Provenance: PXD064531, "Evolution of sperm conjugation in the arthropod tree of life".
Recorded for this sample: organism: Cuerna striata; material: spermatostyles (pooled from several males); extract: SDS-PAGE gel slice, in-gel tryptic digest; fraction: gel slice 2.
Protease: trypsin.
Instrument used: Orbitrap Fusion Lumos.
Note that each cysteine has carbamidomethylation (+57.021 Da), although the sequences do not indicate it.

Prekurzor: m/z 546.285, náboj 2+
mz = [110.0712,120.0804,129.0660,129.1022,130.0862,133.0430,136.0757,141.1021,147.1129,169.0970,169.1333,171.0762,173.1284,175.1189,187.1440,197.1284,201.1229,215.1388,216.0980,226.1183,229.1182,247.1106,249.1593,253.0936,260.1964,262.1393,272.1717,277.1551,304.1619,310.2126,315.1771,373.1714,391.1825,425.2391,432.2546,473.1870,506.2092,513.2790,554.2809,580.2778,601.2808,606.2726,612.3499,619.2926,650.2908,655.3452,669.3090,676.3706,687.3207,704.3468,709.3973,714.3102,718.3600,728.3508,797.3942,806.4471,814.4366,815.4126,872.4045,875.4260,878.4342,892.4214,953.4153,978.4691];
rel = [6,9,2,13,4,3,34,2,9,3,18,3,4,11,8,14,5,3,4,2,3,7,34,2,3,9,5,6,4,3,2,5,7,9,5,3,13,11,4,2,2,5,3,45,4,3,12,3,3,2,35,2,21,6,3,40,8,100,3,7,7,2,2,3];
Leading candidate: IYPVLDEDK (prob. 0.99)
PTMs: none | Chemical formula: C50H78N10O17 | Calculated monoisotopic mass: 1090.5546 Da | Intensity explained: 61% | Bonds covered: 8 of 8 | Order not shown by the fragments: none
Ion assignments: 129.1022 is y1-H2O | 130.0862 is y1-NH3 | 136.0757 is imm(Y) | 147.1129 is y1 | 169.1333 is int(PV-CO) | 197.1284 is int(PV) | 201.1229 is int(LD-CO) | 229.1182 is int(LD) | 249.1593 is a2 | 262.1393 is y2 | 277.1551 is b2 | 310.2126 is int(PVL) | 373.1714 is y3-H2O | 391.1825 is y3 | 425.2391 is int(PVLD) | 473.1870 is int(LDED) | 506.2092 is y4 | 554.2809 is int(PVLDE) | 601.2808 is y5-H2O | 619.2926 is y5 | 669.3090 is int(PVLDED) | 718.3600 is y6 | 815.4126 is y7 | 978.4691 is y8